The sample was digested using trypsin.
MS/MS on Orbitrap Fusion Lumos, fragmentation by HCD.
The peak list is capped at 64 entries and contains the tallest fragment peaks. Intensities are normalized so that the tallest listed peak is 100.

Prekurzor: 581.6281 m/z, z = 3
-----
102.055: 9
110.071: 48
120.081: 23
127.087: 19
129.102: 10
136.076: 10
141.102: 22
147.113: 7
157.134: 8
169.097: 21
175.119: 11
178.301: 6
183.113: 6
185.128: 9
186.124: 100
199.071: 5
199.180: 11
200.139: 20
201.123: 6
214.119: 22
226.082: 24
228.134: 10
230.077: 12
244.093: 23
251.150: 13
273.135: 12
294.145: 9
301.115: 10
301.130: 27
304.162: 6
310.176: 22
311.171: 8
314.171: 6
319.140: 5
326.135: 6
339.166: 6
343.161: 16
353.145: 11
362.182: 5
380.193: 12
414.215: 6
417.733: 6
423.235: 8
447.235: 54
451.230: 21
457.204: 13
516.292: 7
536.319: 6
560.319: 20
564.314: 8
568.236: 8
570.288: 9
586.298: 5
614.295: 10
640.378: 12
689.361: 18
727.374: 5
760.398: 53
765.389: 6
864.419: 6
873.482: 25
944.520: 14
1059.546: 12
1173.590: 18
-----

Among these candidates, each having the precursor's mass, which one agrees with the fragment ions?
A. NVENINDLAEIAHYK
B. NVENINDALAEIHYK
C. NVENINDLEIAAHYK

NVENINDALAEIHYK, listed as B.

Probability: 99%
Identified fragments:
  102.055 immonium E
  110.071 immonium H
  129.102 y1-H2O
  136.076 immonium Y
  147.113 y1
  157.134 internal AL-CO
  185.128 internal AL
  186.124 a2
  200.139 internal NI-CO
  214.119 b2
  226.082 internal EN-H2O
  228.134 internal NI
  230.077 internal ND
  244.093 internal EN
  251.150 internal IH
  273.135 internal HY-CO
  301.115 internal NDA
  301.130 internal HY
  310.176 y2
  314.171 internal LAE
  326.135 b3-NH3
  343.161 b3
  362.182 internal EIH-H2O
  380.193 internal EIH
  414.215 internal IHY
  447.235 y3
  451.230 internal AEIH
  457.204 b4
  560.319 y4
  570.288 b5
  689.361 y5
  760.398 y6
  765.389 y13²⁺
  873.482 y7
  944.520 y8
  1059.546 y9
  1173.590 y10